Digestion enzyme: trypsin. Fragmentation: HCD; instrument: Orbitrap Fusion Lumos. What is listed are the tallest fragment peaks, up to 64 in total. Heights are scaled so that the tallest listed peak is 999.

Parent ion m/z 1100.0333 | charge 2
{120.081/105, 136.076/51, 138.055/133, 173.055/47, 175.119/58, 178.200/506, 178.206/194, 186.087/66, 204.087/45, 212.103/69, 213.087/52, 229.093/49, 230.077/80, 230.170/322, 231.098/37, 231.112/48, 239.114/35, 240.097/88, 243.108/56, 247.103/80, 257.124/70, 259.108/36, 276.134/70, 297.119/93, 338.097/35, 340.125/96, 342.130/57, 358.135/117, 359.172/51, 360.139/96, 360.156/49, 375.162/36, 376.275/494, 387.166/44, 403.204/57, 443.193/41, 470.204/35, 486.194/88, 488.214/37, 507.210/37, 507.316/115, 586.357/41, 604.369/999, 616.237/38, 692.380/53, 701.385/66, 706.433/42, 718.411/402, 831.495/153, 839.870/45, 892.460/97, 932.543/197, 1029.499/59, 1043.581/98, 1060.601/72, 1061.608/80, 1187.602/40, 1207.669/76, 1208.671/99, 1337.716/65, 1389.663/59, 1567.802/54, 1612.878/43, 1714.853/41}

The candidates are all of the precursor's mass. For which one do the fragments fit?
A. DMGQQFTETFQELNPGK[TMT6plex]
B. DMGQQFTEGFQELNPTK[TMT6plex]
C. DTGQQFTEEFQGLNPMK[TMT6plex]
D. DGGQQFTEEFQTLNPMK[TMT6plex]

Which one? D, DGGQQFTEEFQTLNPMK[TMT6plex]. Count of matched b and y ions: 1 for A, 1 for B, 5 for C and 12 for D.

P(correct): 0.99
Peak assignments: 120.081 = imm F; 173.055 = b2; 186.087 = int. GQ; 212.103 = int. NP; 213.087 = int. TE-H2O; 230.077 = b3; 230.170 = intact tag; 231.098 = int. TE; 243.108 = int. GGQ; 257.124 = int. QQ; 276.134 = int. QF; 340.125 = b4-H2O; 342.130 = int. TEE-H2O; 358.135 = b4; 360.139 = int. TEE; 376.275 = y1; 486.194 = b5; 507.210 = int. FTEE; 507.316 = y2; 586.357 = y3-H2O; 604.369 = y3; 616.237 = b6-NH3; 701.385 = y4-NH3; 718.411 = y4; 831.495 = y5; 932.543 = y6; 1043.581 = y7-NH3; 1060.601 = y7; 1061.608 = y7 isotope; 1207.669 = y8; 1208.671 = y8 isotope